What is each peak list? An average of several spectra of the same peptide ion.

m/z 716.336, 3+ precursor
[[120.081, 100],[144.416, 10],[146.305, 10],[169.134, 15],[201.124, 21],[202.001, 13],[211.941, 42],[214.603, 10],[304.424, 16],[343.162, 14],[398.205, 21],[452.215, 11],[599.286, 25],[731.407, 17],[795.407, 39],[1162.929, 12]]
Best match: DLNVANMDNFFAPVFTM[Oxidation]GK [0.60]
Peak annotations: 120.081 [immonium F]; 201.124 [a2]; 343.162 [b3]; 398.205 [y7++]; 452.215 [y4]; 599.286 [y5]; 731.407 [y7-CH4SO]; 795.407 [y7]

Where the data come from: Species: Escherichia coli. Note that fragmentation was by HCD.